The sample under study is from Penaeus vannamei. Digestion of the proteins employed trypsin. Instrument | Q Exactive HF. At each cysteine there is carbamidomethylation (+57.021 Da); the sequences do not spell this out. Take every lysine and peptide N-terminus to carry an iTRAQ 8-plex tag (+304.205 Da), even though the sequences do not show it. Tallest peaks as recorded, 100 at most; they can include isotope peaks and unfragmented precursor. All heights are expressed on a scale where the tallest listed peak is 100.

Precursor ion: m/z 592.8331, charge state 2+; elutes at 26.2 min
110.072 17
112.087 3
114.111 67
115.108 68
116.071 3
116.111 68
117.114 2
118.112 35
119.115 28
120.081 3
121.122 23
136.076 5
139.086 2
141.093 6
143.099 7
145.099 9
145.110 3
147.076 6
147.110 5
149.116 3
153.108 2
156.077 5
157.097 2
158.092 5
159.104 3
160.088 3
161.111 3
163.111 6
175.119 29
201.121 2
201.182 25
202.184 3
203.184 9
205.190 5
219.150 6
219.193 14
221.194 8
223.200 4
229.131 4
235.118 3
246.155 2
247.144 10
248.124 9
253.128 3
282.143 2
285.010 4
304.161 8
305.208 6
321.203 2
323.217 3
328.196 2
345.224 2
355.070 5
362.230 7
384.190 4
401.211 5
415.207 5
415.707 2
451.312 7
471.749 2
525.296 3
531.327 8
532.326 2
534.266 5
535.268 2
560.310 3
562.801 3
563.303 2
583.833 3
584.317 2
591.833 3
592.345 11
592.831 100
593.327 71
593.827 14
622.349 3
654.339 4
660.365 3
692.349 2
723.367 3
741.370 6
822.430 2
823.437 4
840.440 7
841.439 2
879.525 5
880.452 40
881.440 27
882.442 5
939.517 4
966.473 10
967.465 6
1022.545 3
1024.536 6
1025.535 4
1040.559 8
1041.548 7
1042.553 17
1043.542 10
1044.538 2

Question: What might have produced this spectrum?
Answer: GYESVVAR
Conf.: firm
Runners-up: n/a

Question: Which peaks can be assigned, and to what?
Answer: y1 at 175.119, y2 at 246.155, y3 at 345.224, y5 at 531.327, y6 at 660.365, y7 at 823.437, b1 at 362.230, b2 at 525.296, b3 at 654.339, b4 at 741.370, b5 at 840.440, b6 at 939.517, y1-NH3 at 158.092, y2-NH3 at 229.131, y3-NH3 at 328.196, b4-H2O at 723.367, b5-H2O at 822.430, p-H2O++ at 583.833, p-NH3++ at 584.317, p++ at 592.831, R-NH3 immonium at 112.087, Y immonium at 136.076, reporter ion at 114.111, reporter ion at 115.108, reporter ion at 116.111, reporter ion at 117.114, reporter ion at 118.112, reporter ion at 119.115, reporter ion at 121.122, y5 isotope at 532.326, b5 isotope at 841.439

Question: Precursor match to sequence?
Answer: Calc. m/z 592.8325, error +1.1 ppm.